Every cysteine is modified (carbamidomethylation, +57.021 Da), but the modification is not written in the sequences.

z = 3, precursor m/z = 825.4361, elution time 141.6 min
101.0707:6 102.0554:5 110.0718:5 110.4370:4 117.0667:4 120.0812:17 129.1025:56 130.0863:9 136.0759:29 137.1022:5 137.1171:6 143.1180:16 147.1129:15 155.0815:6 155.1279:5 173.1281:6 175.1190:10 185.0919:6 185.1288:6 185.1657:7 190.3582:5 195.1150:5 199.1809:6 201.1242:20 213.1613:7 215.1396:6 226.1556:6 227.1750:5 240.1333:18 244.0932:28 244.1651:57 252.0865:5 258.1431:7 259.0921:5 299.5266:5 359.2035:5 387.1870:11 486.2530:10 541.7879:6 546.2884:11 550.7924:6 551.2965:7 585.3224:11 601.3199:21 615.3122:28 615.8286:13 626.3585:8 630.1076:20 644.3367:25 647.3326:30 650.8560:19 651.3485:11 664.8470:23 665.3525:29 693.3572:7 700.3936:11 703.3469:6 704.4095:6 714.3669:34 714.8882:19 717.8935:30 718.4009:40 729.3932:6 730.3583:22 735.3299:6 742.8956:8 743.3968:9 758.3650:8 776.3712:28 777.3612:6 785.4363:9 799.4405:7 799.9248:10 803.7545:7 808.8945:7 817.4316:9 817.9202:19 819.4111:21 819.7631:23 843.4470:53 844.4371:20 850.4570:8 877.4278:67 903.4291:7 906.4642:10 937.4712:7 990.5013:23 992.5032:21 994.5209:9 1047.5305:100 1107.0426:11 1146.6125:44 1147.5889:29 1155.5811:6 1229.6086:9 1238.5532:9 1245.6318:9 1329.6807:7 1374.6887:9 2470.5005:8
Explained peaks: 101.0707 = imm(Q), 102.0554 = imm(E), 129.1025 = y1-H2O, 130.0863 = y1-NH3, 147.1129 = y1, 185.0919 = b3-H2O^2+, 215.1396 = int. TI, 226.1556 = y2-H2O, 240.1333 = b2-H2O, 244.1651 = y2, 258.1431 = b2, 259.0921 = int. EQ[Deamidated], 387.1870 = b3, 486.2530 = int. KEEV, 541.7879 = b9-H2O^2+, 546.2884 = y5, 550.7924 = b9^2+, 551.2965 = b9^2+ M+1, 601.3199 = b5, 615.3122 = b10^2+, 647.3326 = y6, 664.8470 = b11^2+, 665.3525 = b11^2+ M+1, 730.3583 = b6, 742.8956 = b13^2+, 743.3968 = b13^2+ M+1, 758.3650 = y7-H2O, 776.3712 = y7, 799.4405 = b14^2+, 819.7631 = parent-NH3^3+, 843.4470 = b7, 877.4278 = y8, 990.5013 = y9, 1047.5305 = y10, 1107.0426 = b20-H2O^2+, 1146.6125 = y11, 1155.5811 = b21-H2O^2+, 1229.6086 = b10, 1374.6887 = y13
Proposed peptides:
- KEQ[Deamidated]TIEIKEEVVGLTETSSQPK	confident, 99%
PTMs: deamidation on Q3 | Molecular formula: C106H180N26O41 | Monoisotopic mass: 2473.2799 Da | Share of listed intensity explained: 53% | Bond coverage: 16 of 21 | Protein match: B-lymphocyte antigen CD20 (MS4A1, P11836) | Taxon: Homo sapiens

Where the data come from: Origin (species): Homo sapiens. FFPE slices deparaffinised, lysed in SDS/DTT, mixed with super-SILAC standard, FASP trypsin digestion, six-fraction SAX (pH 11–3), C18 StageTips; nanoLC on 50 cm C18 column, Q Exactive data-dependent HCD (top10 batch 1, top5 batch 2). Protease for the digest: trypsin. Ion dissociation was performed by HCD.